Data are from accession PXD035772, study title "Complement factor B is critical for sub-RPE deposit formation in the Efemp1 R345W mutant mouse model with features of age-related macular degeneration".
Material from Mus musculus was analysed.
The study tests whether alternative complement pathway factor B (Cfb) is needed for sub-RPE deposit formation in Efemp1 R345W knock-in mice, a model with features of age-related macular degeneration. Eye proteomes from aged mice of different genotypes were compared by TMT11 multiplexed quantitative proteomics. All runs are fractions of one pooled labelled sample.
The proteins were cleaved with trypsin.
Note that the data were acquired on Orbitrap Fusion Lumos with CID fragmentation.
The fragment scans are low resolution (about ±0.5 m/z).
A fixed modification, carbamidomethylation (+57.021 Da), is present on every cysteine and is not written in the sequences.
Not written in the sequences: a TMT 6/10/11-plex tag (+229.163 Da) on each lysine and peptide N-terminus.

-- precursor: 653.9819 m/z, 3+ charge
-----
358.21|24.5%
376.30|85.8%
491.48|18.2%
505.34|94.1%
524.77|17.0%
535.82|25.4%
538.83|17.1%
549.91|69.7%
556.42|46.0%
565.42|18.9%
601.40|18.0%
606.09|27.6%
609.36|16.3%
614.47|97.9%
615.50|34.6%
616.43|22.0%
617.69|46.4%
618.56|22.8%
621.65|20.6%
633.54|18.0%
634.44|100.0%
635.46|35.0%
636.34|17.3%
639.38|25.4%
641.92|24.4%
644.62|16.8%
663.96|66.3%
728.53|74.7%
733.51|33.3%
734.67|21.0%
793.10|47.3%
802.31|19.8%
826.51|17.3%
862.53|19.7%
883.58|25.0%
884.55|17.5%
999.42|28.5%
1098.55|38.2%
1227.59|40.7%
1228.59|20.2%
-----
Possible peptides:
1) QS[Phospho]NASSDVEVEEK [fair, 75%]
2) QSNAS[Phospho]SDVEVEEK [speculative, 10%]
The doubt is over which residue is modified.
Protein: PC4 and SFRS1-interacting protein (Psip1, Q99JF8)
Protein's organism: Mus musculus
Measured neutral mass: 1958.924 Da
Fragment ions (first sequence): 358.21 [b1]; 376.30 [y1]; 491.48 [b7-H2O^2+]; 505.34 [y2]; 538.83 [y7^2+]; 549.91 [b8^2+]; 565.42 [b9-H3PO4^2+]; 614.47 [b9^2+]; 621.65 [precursor-H3PO4^3+]; 634.44 [y3]; 635.46 [y3 iso1]; 639.38 [b3]; 663.96 [b10^2+]; 728.53 [b11^2+]; 733.51 [y4]; 793.10 [b12^2+]; 802.31 [y12^2+]; 862.53 [y5]; 999.42 [b7]; 1098.55 [b8]; 1227.59 [b9]; 1228.59 [b9 iso1]